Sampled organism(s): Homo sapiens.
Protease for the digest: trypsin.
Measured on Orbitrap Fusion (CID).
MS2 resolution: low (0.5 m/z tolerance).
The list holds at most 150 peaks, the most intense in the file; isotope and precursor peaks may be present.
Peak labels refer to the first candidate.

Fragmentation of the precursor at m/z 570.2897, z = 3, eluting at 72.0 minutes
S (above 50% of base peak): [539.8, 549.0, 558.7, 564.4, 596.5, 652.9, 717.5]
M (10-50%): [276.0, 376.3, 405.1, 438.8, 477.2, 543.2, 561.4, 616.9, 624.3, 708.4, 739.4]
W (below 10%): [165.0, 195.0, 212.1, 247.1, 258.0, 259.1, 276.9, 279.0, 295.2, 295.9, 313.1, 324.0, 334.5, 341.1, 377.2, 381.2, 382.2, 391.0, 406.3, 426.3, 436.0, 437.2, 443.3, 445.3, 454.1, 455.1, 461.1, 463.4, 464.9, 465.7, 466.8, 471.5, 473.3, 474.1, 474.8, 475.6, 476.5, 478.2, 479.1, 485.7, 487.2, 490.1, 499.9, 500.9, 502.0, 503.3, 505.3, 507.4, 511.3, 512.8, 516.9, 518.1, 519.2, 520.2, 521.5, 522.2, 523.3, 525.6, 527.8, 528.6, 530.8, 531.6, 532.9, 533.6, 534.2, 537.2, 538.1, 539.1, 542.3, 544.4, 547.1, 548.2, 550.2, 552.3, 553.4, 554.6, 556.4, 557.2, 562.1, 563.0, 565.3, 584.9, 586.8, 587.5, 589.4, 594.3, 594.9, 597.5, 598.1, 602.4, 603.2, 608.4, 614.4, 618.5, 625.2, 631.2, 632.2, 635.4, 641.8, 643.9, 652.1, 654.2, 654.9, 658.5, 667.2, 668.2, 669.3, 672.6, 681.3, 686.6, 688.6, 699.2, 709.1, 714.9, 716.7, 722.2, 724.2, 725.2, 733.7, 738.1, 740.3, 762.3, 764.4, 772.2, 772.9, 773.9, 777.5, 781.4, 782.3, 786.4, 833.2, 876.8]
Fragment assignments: 276.0 b2, 376.3 y1, 405.1 b3, 438.8 y5(2+), 474.1 y6(2+), 477.2 y2, 478.2 y2 M+1, 485.7 b8(2+), 518.1 b4, 519.2 b4 M+1, 539.8 y7(2+), 543.2 b9(2+), 564.4 precursor-H2O(3+), 596.5 y8(2+), 616.9 b10(2+), 624.3 y3, 625.2 y3 M+1, 631.2 b5, 632.2 b5 M+1, 652.9 y9(2+), 667.2 b11(2+), 708.4 y10-H2O(2+), 717.5 y10(2+), 739.4 y4, 740.3 y4 M+1, 762.3 b6, 781.4 y11(2+)
Suggested sequence: M[+15.9949]QELLMAHDFTK[+229.1629], 99%
PTMs: oxidation on M1 and a TMT 6/10/11-plex tag on K12
Formula: C72[13C]4H122N17[15N]O22S2
Calculated monoisotopic mass: 1707.8527 Da
Backbone bonds with an ion: 11 of 11
From protein: EH domain-containing protein 2 (EHD2, Q9NZN4)
Protein positions: 359-370